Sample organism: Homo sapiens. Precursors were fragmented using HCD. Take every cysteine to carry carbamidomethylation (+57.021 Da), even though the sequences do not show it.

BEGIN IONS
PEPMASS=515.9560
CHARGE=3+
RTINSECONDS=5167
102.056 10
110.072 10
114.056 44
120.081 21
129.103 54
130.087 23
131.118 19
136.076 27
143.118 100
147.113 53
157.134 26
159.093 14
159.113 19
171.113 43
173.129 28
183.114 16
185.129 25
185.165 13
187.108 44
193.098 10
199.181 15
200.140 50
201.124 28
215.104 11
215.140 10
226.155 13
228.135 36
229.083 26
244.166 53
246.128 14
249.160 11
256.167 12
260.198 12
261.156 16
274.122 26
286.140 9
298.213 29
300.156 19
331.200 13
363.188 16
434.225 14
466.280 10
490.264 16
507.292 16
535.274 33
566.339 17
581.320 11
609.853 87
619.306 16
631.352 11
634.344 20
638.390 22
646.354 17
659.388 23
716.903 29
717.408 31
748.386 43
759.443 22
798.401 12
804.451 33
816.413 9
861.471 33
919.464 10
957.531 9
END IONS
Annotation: y(1) 147.113 | y(2) 244.166 | y(3) 331.200 | y(6) 638.390 | y(8)²⁺ 466.280 | y(10)²⁺ 566.339 | y(11)²⁺ 609.853 | y(12)²⁺ 659.388 | y(13)²⁺ 716.903 | b(1) 114.056 | b(2) 229.083 | y(1)-H2O 129.103 | y(1)-NH3 130.087 | y(2)-H2O 226.155 | a(3) 300.156 | immonium H 110.072 | y(13)²⁺ isotope 717.408
Interpretation: [Acetyl]-ADVSVTHRPPLSPK
Estimated confidence: secure
Elemental formula: C68H112N20O21
Monoisotopic mass: 1544.8311 Da
Precursor mass error: +9.7 ppm
Explained intensity: 34%
Backbone bonds with an ion: 9 of 13
Protein: Ribonucleoprotein PTB-binding 1 (RAVER1, Q8IY67)
Residues: 3-16
Order taken from the database: V5-T6, H7-R8, P9-L11